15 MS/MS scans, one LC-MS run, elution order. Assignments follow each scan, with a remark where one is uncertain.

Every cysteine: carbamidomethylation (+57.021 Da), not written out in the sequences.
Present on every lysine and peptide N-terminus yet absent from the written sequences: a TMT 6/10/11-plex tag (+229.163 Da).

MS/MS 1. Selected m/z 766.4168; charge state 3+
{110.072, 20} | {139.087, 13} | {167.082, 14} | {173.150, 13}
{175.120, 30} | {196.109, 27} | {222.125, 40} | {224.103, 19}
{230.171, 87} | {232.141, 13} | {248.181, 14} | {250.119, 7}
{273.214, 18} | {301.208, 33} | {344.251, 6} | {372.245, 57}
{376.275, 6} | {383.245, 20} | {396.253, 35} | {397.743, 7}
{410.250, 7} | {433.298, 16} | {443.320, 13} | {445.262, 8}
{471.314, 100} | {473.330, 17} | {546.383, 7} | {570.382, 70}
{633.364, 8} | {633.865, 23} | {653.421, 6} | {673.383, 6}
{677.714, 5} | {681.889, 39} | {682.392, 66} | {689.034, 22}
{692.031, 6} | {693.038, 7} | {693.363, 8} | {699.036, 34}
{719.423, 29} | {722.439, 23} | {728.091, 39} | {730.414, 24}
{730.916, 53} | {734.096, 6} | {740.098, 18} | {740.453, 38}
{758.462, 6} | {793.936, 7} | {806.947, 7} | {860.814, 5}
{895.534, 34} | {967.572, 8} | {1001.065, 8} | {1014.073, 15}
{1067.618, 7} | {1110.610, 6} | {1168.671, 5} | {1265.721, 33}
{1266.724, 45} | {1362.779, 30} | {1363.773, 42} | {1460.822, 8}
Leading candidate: AAVVTS[+79.9663]PPPTTAPHKER 80% or AAVVT[+79.9663]SPPPTTAPHKER 20%
The doubt is over which residue is modified.
Fragment annotation for the leading candidate:
110.072 H immonium
175.120 y1
230.171 intact tag
273.214 a1
301.208 b1
344.251 a2
372.245 b2
443.320 a3
471.314 b3
570.382 b4
633.364 y9 2+
653.421 b5-H2O
673.383 y10-NH3 2+
681.889 y10 2+
730.414 y11 2+
740.453 b6-H3PO4
895.534 y5
1067.618 y7
1168.671 y8
1265.721 y9
1266.724 y9 M+1
1362.779 y10
1363.773 y10 M+1

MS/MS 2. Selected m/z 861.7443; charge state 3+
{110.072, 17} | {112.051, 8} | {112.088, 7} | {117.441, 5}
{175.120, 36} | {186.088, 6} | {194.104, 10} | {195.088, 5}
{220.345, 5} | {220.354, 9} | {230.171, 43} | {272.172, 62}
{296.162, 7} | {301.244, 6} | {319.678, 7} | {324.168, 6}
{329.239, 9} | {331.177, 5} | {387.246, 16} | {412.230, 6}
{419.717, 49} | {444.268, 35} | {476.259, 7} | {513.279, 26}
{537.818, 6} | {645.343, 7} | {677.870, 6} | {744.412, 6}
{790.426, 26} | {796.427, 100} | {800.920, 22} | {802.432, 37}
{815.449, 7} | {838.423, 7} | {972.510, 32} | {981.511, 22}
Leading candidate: VDHGAEIITQS[+79.9663]PSRSSVAS[+79.9663]PR 65% or VDHGAEIIT[+79.9663]QSPSRSSVAS[+79.9663]PR 10%
The doubt is over which residue is modified.
Fragment annotation for the leading candidate:
110.072 H immonium
112.088 R-NH3 immonium
175.120 y1
195.088 int(HG)
230.171 intact tag
272.172 y2
301.244 a1
319.678 b4 2+
329.239 b1
412.230 y4-H3PO4
419.717 b6 2+
444.268 b2
476.259 b7 2+
513.279 y10-H3PO4 2+
838.423 b6

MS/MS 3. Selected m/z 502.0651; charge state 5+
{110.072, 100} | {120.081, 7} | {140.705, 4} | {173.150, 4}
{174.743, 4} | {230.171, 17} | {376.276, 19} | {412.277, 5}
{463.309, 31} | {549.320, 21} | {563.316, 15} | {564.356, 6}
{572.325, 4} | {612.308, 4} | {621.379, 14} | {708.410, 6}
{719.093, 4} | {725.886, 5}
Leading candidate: S[+79.9663]LPDRTPFHTSLHSGTSK 50% or SLPDRT[+79.9663]PFHTSLHSGTSK 35%
The doubt is over which residue is modified.
Fragment annotation for the leading candidate:
110.072 H immonium
120.081 F immonium
230.171 intact tag
376.276 y1
412.277 b2-H3PO4
463.309 y2
563.316 b8-H3PO4 2+
564.356 y3
612.308 b8 2+
621.379 y4
708.410 y5
725.886 b11-H3PO4 2+

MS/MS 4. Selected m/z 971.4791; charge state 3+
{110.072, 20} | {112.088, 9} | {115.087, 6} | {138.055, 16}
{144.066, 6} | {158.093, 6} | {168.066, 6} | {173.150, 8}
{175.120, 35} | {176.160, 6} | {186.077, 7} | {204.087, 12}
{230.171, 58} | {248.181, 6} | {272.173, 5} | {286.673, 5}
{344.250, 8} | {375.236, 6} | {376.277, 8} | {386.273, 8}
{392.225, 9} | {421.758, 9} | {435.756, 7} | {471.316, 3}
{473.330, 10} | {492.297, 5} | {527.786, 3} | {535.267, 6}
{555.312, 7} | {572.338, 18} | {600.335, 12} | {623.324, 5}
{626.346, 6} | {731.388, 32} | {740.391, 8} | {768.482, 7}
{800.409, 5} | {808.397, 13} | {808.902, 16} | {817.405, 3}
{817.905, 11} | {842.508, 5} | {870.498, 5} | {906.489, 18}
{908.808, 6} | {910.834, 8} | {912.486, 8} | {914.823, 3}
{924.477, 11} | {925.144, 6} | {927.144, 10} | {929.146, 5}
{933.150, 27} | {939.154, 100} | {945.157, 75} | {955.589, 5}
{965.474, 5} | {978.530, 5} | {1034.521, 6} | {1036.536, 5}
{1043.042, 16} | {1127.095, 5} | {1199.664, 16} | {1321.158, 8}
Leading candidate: RADANLLTDTGTESSPRS[+79.9663]PVCSLR 55% or RADANLLTDT[+79.9663]GTESSPRSPVCSLR 15% or RADANLLTDTGTESS[+79.9663]PRSPVCSLR 10% or RADANLLTDTGT[+79.9663]ESSPRSPVCSLR 10%
The doubt is over which residue is modified.
Fragment annotation for the leading candidate:
112.088 R-NH3 immonium
158.093 y1-NH3
175.120 y1
230.171 intact tag
286.673 b3 2+
375.236 y3
386.273 b1
435.756 b6 2+
492.297 b7 2+
535.267 y4
555.312 b3-NH3
572.338 b3
600.335 b9 2+
626.346 b4-NH3
731.388 y6
740.391 b5-NH3
800.409 y7-H3PO4
808.397 y15-H3PO4 2+
808.902 y15-H3PO4 2+ M+1
842.508 a6
870.498 b6
965.474 p-H2O 3+
1199.664 b9

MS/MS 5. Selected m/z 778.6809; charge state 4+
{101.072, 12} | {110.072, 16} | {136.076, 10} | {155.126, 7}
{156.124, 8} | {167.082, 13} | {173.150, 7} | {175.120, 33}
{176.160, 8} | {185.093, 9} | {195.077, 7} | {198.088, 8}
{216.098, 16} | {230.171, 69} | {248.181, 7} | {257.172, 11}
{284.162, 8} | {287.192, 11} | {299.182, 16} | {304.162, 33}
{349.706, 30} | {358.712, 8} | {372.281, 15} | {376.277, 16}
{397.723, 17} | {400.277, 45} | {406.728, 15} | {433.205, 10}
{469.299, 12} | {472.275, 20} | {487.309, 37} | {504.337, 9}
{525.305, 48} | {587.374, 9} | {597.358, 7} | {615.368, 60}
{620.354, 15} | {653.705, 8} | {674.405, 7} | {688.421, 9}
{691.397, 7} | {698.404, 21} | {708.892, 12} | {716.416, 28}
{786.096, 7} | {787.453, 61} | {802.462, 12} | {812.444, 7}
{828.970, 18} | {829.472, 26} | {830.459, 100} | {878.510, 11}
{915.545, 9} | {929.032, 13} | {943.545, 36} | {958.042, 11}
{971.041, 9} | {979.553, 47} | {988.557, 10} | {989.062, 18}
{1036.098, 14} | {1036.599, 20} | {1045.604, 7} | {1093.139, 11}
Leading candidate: GISQTNLITTVT[+79.9663]PEKKAEEER 98%
Fragment annotation:
101.072 Q immonium
175.120 y1
198.088 int(SQ-H2O)
216.098 int(SQ)
230.171 intact tag
287.192 b1
304.162 y2
372.281 a2
400.277 b2
433.205 y3
469.299 b3-H2O
487.309 b3
525.305 y9 3+
587.374 a4
597.358 b4-H2O
615.368 b4
674.405 y7 2+
688.421 a5
698.404 b5-H2O
716.416 b5
787.453 y9 2+
802.462 a6
812.444 b6-H2O
828.970 y10-H3PO4 2+
829.472 y10-H3PO4 2+ M+1
830.459 b6
878.510 y11-H3PO4 2+
915.545 a7
929.032 y12-H3PO4 2+
943.545 b7
979.553 y13-H3PO4 2+
1036.098 y14-H3PO4 2+
1036.599 y14-H3PO4 2+ M+1

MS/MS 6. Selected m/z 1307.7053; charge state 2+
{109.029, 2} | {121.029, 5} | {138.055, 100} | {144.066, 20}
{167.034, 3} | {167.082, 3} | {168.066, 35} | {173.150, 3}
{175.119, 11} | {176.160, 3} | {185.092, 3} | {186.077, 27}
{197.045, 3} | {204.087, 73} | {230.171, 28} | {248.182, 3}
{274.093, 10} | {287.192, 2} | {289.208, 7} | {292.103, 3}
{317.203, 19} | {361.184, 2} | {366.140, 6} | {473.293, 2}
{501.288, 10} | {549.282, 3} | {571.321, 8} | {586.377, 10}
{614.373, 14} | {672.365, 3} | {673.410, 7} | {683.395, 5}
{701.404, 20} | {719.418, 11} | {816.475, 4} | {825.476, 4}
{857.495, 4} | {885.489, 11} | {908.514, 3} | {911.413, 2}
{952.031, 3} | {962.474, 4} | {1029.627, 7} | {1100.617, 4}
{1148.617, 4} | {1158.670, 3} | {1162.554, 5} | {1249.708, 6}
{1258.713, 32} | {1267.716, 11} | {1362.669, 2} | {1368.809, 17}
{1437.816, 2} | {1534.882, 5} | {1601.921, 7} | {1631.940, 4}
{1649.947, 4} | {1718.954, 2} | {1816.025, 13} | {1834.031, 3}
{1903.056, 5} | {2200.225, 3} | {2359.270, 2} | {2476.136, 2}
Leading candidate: SPSLSPSPPS[+79.9663]PIEKTPLGER 98%
Fragment annotation:
175.119 y1
230.171 intact tag
289.208 a1
317.203 b1
361.184 y3
473.293 a3
501.288 b3
571.321 y5
586.377 a4
614.373 b4
672.365 y6
673.410 a5
683.395 b5-H2O
701.404 b5
719.418 y11-H3PO4 2+
816.475 y13-H3PO4 2+
857.495 a7
885.489 b7
908.514 y15-H3PO4 2+
952.031 y16-H3PO4 2+
1029.627 y7
1100.617 y19-H3PO4 2+
1148.617 b10-H3PO4
1158.670 y8
1258.713 p-H3PO4 2+
1368.809 y10
1534.882 y12-H3PO4
1631.940 y13-H3PO4
1718.954 y14-H3PO4
1816.025 y15-H3PO4
1903.056 y16-H3PO4
2200.225 y19-H3PO4

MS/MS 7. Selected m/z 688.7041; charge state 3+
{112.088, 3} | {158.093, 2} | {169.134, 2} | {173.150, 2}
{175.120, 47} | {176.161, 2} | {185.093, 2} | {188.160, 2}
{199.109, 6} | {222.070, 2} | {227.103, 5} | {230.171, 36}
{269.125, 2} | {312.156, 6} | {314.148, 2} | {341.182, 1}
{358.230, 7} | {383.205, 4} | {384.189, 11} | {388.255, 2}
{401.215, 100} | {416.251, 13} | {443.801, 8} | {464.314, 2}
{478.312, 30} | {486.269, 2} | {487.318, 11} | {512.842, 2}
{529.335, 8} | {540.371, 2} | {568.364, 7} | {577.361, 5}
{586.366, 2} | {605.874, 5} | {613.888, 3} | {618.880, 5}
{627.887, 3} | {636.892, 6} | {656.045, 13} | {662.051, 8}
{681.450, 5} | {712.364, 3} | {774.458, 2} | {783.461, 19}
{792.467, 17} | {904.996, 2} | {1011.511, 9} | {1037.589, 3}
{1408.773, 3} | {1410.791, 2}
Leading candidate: WLKS[+79.9663]PTTPVDPER 95%
Fragment annotation:
112.088 R-NH3 immonium
158.093 y1-NH3
175.120 y1
199.109 int(PT)
227.103 int(PE)
230.171 intact tag
312.156 int(PVD)
383.205 y3-H2O
384.189 y3-NH3
388.255 a1
401.215 y3
416.251 b1
443.801 b3 2+
478.312 b4-H3PO4 2+
529.335 b2
577.361 b6-H3PO4 2+
627.887 b7-H3PO4 2+
656.045 p-H3PO4 3+
712.364 y6
783.461 b10-H3PO4 2+
1011.511 y9

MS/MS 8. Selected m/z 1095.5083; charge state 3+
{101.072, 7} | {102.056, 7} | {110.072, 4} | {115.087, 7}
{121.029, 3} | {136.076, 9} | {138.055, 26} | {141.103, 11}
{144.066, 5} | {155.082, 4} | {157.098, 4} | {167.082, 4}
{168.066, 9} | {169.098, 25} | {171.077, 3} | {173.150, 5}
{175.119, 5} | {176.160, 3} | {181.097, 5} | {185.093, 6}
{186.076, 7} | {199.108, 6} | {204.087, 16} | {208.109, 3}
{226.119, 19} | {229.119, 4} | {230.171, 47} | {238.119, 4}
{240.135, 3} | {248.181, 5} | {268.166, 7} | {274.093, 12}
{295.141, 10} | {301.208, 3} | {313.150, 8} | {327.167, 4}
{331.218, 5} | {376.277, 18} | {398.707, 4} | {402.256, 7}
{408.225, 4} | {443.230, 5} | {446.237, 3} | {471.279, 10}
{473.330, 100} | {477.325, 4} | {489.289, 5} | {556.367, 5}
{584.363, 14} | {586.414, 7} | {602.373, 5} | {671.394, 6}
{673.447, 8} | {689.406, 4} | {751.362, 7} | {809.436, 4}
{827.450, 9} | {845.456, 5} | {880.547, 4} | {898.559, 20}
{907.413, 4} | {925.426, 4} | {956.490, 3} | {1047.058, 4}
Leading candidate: TASISSS[+79.9663]PSEGTPAVGSYGCT[+79.9663]PQSLPK 30% or TASISS[+79.9663]SPSEGTPAVGSYGCT[+79.9663]PQSLPK 15% or TASISSS[+79.9663]PSEGT[+79.9663]PAVGSYGCTPQSLPK 15% or TASISS[+79.9663]SPSEGT[+79.9663]PAVGSYGCTPQSLPK 5%
The doubt is over which residue is modified.
Fragment annotation for the leading candidate:
101.072 Q immonium
102.056 E immonium
136.076 Y immonium
230.171 intact tag
268.166 int(PAV)
295.141 int(PQS-H2O)
313.150 int(PQS)
327.167 int(GTPA)
331.218 b1
376.277 y1
402.256 b2
471.279 b3-H2O
473.330 y2
489.289 b3
584.363 b4-H2O
586.414 y3
602.373 b4
671.394 b5-H2O
673.447 y4
689.406 b5
845.456 b7-H3PO4
880.547 y6-H2O
898.559 y6
925.426 b7-H2O

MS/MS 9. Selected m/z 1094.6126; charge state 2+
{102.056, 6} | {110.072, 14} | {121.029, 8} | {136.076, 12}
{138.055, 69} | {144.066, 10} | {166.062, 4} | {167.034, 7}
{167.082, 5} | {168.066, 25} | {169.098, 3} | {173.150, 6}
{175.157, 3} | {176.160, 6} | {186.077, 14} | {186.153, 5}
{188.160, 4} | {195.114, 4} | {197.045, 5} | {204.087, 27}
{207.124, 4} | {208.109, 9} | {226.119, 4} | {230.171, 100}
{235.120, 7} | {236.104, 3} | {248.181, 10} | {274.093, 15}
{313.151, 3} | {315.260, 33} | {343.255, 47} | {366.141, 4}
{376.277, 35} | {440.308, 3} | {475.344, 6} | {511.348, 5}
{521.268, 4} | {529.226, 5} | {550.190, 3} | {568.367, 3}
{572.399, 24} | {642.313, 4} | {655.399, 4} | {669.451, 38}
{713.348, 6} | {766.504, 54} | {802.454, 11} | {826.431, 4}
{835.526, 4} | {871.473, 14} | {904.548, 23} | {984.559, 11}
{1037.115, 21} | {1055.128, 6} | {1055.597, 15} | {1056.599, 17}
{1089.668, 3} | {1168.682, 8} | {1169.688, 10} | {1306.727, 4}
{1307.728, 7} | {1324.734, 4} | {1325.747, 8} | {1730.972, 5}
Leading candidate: LPAGSSELALSS[+79.9663]PPPVK 90% or LPAGSSELALS[+79.9663]SPPPVK 10%
The doubt is over which residue is modified.
Fragment annotation for the leading candidate:
102.056 E immonium
226.119 int(PAG)
230.171 intact tag
313.151 int(PAGS)
315.260 a1
343.255 b1
376.277 y1
440.308 b2
475.344 y2
511.348 b3
529.226 int(PAGSSE)
568.367 b4
572.399 y3
655.399 b5
669.451 y4
766.504 y5
835.526 y6-H3PO4
871.473 b7
984.559 b8
1055.597 b9
1056.599 b9 M+1
1168.682 b10
1169.688 b10 M+1
1324.734 b12-H3PO4

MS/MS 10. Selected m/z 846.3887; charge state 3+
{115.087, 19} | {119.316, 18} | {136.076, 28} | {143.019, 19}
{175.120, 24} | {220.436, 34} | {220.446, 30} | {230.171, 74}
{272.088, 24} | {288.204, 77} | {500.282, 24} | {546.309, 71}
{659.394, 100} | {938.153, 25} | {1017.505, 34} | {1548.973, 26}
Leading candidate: SASAISSDSISTSADNFS[+79.9663]PDLR 20% or SASAISS[+79.9663]DSISTSADNFSPDLR 10% or SASAISSDS[+79.9663]ISTSADNFSPDLR 10% or SASAIS[+79.9663]SDSISTSADNFSPDLR 5%
The doubt is over which residue is modified.
Fragment annotation for the leading candidate:
175.120 y1
230.171 intact tag
288.204 y2
500.282 y4
546.309 b4
659.394 b5
1017.505 b9-H2O

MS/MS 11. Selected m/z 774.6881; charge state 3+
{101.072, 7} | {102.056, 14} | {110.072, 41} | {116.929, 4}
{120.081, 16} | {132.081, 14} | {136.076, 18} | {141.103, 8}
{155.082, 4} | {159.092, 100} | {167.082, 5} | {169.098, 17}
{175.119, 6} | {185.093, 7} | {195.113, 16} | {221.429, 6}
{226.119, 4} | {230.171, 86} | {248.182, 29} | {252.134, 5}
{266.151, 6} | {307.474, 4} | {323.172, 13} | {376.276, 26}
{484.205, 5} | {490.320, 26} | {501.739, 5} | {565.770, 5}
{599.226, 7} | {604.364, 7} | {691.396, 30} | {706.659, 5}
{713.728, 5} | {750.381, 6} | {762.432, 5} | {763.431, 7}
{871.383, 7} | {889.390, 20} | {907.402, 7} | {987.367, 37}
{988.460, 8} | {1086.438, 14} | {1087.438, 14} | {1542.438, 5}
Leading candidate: SS[+79.9663]DSWDVWGSGSASNNK 55% or S[+79.9663]SDSWDVWGSGSASNNK 35% or SSDS[+79.9663]WDVWGSGSASNNK 5%
The doubt is over which residue is modified.
Fragment annotation for the leading candidate:
159.092 W immonium
230.171 intact tag
376.276 y1
484.205 b2
490.320 y2
599.226 b3
604.364 y3
691.396 y4
762.432 y5
889.390 b6-H3PO4
987.367 b6
988.460 b7-H3PO4
1086.438 b7
1087.438 b7 M+1

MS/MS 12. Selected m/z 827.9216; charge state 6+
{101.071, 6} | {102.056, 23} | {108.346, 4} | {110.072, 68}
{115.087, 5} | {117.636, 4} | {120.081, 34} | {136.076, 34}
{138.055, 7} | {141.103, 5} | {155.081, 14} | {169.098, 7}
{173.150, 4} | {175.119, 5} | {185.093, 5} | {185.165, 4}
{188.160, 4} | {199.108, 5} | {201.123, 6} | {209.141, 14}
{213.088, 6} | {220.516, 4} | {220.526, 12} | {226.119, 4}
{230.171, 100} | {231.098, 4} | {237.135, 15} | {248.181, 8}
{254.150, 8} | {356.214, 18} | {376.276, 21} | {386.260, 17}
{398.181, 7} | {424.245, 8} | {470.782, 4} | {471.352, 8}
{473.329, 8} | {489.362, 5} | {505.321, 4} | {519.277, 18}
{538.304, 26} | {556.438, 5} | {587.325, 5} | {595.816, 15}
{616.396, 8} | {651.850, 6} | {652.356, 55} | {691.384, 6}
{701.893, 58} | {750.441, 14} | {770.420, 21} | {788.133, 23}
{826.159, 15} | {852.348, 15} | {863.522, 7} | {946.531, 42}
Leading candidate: GS[+79.9663]YM[+15.9949]EVEDNRS[+79.9663]QVETEDLILKPGVVHVIDIDRGEEK 70% or GS[+79.9663]YM[+15.9949]EVEDNRSQVET[+79.9663]EDLILKPGVVHVIDIDRGEEK 15%
The doubt is over which residue is modified.
Fragment annotation for the leading candidate:
101.071 Q immonium
102.056 E immonium
110.072 H immonium
136.076 Y immonium
155.081 int(PG)
209.141 int(VH-CO)
213.088 int(ET-H2O)
230.171 intact tag
231.098 int(ET)
237.135 int(VH)
254.150 int(PGV)
356.214 b2-H3PO4
376.276 y1
424.245 y5 2+
471.352 int(LK)
505.321 y2
519.277 b3-H3PO4
538.304 y7 2+
595.816 y8 2+
652.356 y9 2+
691.384 y4
701.893 y10 2+
750.441 y16 3+
770.420 y11 2+
788.133 y17 3+
852.348 b12-H3PO4 2+
863.522 y19 3+
946.531 y15 2+

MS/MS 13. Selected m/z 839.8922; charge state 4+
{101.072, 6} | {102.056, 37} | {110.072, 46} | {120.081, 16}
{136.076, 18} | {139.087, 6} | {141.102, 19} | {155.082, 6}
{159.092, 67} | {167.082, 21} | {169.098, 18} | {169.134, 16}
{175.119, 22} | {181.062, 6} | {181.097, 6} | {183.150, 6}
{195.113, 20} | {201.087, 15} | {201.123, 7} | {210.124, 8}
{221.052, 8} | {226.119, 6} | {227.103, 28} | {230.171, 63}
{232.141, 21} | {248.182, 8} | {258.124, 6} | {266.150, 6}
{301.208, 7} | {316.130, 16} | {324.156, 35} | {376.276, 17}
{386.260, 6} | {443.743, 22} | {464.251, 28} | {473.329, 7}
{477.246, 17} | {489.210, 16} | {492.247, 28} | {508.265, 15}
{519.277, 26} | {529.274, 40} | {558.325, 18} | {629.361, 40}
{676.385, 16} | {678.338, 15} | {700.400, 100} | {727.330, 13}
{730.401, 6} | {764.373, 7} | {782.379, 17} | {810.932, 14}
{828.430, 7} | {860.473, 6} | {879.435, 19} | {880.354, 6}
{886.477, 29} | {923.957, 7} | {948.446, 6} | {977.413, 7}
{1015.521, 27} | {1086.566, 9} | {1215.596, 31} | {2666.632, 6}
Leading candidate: AWAAAWEAEVPPEPAPPAAAS[+79.9663]PPSS[+79.9663]PAEGR 75% or AWAAAWEAEVPPEPAPPAAAS[+79.9663]PPS[+79.9663]SPAEGR 25%
The doubt is over which residue is modified.
Fragment annotation for the leading candidate:
102.056 E immonium
141.102 int(PA-CO)
159.092 W immonium
169.098 int(PA)
175.119 y1
181.097 y3 2+
195.113 int(PP)
201.087 int(EA)
227.103 int(PE)
230.171 intact tag
232.141 y2
258.124 int(WA)
266.150 int(PAP)
301.208 b1
316.130 int(WE)
324.156 int(PPE)
489.210 y9 2+
492.247 int(PPEPA)
529.274 y5
558.325 b3
629.361 b4
700.400 b5
727.330 y15-H3PO4 2+
782.379 y8-H3PO4
879.435 y9-H3PO4
880.354 y8
886.477 b6
977.413 y9
1015.521 b7
1086.566 b8
1215.596 b9

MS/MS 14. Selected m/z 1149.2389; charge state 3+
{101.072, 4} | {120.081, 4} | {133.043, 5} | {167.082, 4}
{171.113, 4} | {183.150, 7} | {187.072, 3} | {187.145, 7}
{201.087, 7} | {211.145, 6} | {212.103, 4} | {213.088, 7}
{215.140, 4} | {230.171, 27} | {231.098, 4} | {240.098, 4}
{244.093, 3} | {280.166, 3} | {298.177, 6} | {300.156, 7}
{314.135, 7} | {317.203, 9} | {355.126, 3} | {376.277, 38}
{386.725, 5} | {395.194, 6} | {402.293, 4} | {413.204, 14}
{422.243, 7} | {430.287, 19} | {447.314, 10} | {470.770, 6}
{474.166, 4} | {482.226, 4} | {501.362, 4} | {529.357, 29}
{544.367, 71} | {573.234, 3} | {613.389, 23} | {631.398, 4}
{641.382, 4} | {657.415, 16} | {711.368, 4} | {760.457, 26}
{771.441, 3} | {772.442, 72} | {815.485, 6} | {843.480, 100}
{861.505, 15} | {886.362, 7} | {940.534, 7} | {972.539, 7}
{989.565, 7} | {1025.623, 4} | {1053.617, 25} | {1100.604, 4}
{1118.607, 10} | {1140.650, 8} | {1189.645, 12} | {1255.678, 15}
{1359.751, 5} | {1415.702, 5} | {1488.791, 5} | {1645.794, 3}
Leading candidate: SLVQDAPLSDCTETIEGLAEQTFS[+79.9663]PAK 99%
Fragment annotation:
101.072 Q immonium
120.081 F immonium
133.043 C(cam) immonium
171.113 int(GL)
183.150 int(PL-CO)
187.072 int(DA)
187.145 int(TI-CO)
201.087 int(AE)
211.145 int(PL)
213.088 int(TE-H2O)
215.140 int(TI)
230.171 intact tag
231.098 int(TE)
244.093 int(QD)
280.166 int(PLS-H2O)
298.177 int(PLS)
300.156 int(IEG)
317.203 b1
376.277 y1
402.293 a2
413.204 int(PLSD)
430.287 b2
447.314 y2
501.362 a3
529.357 b3
544.367 y3
573.234 int(PLSDC)
613.389 y4-H3PO4
657.415 b4
711.368 y4
760.457 y5-H3PO4
772.442 b5
815.485 a6
843.480 b6
861.505 y6-H3PO4
940.534 b7
989.565 y7-H3PO4
1025.623 a8
1053.617 b8
1118.607 y8-H3PO4
1140.650 b9
1189.645 y9-H3PO4
1255.678 b10
1359.751 y11-H3PO4
1415.702 b11
1488.791 y12-H3PO4
1645.794 b13

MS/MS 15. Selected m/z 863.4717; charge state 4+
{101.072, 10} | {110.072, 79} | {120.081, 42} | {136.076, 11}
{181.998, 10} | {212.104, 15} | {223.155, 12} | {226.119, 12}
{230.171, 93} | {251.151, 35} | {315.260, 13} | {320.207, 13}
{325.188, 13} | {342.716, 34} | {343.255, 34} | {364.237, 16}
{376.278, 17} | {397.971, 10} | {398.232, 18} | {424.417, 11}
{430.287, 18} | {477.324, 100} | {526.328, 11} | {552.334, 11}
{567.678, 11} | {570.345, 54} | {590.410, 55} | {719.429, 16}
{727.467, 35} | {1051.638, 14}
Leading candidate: LSAS[+79.9663]PQEVGKPYLESFQPNLHITK 90%
Fragment annotation:
101.072 Q immonium
110.072 H immonium
120.081 F immonium
136.076 Y immonium
212.104 int(PN)
223.155 int(LH-CO)
226.119 int(PQ)
230.171 intact tag
251.151 int(LH)
315.260 a1
325.188 int(PNL)
343.255 b1
364.237 y4 2+
376.278 y1
430.287 b2
477.324 y2
526.328 y7 2+
570.345 b4-H3PO4
590.410 y3
719.429 b10-H3PO4 2+
727.467 y4
1051.638 y7

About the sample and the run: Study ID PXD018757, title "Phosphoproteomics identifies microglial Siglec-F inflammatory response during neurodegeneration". Species of origin: Mus musculus. Sample details: method: TMT labelled, phosphopeptide enrichment, LC-MS/MS. Enzymatic digestion was performed using trypsin. Tandem mass spectra were obtained by HCD.